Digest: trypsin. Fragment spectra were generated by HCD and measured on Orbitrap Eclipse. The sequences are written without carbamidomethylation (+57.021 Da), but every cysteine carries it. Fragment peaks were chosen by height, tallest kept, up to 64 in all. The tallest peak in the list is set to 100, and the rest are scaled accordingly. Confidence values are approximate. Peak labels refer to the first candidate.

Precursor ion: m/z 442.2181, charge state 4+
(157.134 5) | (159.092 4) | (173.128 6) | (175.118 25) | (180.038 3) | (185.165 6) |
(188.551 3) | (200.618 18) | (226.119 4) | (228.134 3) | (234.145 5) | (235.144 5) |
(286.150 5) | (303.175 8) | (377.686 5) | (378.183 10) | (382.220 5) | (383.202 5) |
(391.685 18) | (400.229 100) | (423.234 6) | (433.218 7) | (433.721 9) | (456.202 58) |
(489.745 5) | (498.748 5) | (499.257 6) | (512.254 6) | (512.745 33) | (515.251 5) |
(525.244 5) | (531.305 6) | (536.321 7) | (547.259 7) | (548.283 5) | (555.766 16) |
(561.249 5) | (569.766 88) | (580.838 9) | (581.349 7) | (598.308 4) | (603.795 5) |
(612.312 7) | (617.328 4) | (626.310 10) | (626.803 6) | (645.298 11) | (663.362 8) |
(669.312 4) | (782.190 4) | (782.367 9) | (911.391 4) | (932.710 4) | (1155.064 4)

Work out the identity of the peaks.
| m/z | ion |
|---|---|
| 175.118 | y1 +R |
| 303.175 | y2 +Q |
| 400.229 | y3 +P |
| 200.618 | y3²⁺ |
| 515.251 | y4 +D |
| 645.298 | b5 |
| 782.367 | b6 +H |
| 391.685 | b6²⁺ |
| 911.391 | b7 +E |
| 456.202 | b7²⁺ |
| 512.745 | b8²⁺ +L |
| 569.766 | b9²⁺ +N |
| 626.310 | b10²⁺ +I |
| 286.150 | y2-NH3 |
| 382.220 | y3-H2O |
| 383.202 | y3-NH3 |
| 561.249 | b9-NH3²⁺ |
| 226.119 | PQ internal |
| 228.134 | LN internal |

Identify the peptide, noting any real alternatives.
DRFPEHELNIDPQR
P(correct): 99%

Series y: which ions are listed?
y1, y2, y3 and y4.

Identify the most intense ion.
Ion: y3. m/z: 400.229. Corresponds to the last 3 residues (PQR), charge 1+.